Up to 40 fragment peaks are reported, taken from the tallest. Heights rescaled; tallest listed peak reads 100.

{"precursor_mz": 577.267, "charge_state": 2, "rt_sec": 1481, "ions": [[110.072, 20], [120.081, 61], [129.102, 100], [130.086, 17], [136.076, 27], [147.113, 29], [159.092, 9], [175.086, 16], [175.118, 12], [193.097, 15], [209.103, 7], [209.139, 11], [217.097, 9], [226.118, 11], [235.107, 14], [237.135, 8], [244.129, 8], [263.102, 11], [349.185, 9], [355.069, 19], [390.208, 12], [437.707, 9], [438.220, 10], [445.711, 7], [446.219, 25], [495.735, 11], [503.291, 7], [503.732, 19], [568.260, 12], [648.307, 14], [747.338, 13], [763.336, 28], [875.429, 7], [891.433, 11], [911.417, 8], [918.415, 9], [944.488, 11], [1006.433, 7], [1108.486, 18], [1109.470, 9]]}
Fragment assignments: 120.08 = Imm-F | 129.10 = y(1)-H2O | 130.09 = y(1)-NH3 | 147.11 = y(1) | 159.09 = Imm-W | 235.11 = a(2) | 244.13 = int(DK) | 263.10 = b(2) | 349.19 = y(2) | 437.71 = y(7)-NH3²⁺ | 446.22 = y(7)²⁺ | 503.73 = y(8)²⁺ | 568.26 = prec-H2O²⁺ | 648.31 = y(5) | 763.34 = y(6) | 891.43 = y(7)
Call: FDKDGNQW(+15.99)K - probable
Mods: oxidation on W8; Elemental formula: C51H72N14O17; Explained intensity: 57%; Backbone bonds with an ion: 6 of 8; Protein match: RanBD1 domain-containing protein (AXG93_3105s1000, A0A176WK04); Position in protein: 103-111; Order taken from the database: G5-Q7

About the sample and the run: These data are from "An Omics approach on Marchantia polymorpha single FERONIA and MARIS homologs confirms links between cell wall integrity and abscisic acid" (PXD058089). Sample source (organism): Marchantia polymorpha. The sample: run type: fraction series; material: thallus with rhizoids; pooled conditions: Tak-1, Tak-2, Mpfer-1, Mpmri-1; extract: strong cation exchange fractionation; fraction: SCX fraction 8. Digestion of the proteins employed trypsin. The fragmentation method was HCD, and the measurements were made on Q Exactive Plus.